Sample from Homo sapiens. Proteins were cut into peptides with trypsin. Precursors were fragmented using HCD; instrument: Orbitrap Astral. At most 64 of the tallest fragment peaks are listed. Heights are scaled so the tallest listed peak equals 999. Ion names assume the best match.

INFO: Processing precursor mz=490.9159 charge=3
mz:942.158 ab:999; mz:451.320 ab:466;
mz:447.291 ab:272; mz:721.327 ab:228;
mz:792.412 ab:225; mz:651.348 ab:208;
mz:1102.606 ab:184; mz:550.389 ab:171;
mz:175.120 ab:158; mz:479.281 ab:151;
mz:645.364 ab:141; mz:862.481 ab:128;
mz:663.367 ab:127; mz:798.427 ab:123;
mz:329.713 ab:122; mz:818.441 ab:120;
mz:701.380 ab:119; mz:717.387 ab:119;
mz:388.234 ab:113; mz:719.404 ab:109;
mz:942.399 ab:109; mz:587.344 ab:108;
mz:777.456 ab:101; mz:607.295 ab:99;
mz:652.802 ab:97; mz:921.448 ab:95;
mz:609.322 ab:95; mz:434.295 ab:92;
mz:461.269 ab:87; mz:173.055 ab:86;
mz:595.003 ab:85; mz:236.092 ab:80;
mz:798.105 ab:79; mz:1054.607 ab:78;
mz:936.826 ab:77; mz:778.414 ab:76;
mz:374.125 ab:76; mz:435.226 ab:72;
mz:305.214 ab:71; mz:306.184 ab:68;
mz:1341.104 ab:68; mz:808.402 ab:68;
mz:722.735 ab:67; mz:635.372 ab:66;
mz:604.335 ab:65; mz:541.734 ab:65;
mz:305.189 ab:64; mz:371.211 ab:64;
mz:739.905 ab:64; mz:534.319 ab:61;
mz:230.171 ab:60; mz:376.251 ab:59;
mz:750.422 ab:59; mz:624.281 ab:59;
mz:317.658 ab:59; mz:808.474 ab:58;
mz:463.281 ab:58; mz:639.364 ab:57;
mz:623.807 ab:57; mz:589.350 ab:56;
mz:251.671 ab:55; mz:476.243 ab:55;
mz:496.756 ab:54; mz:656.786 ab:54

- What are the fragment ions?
  b_2 447.29; y_6 721.33; b_4 651.35; y_1 175.12; y_5 607.30; tag ion 305.21; b_1 376.25; b_5 750.42; y_4 476.24

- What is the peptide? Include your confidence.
  1. (+304.21)-AAM(+15.99)GVNMETAR | 99%

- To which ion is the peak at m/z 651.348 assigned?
  m/z 651.348 is b_4: the first 4 residues (AAMG), charge 1+.

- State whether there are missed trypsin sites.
  Zero missed sites.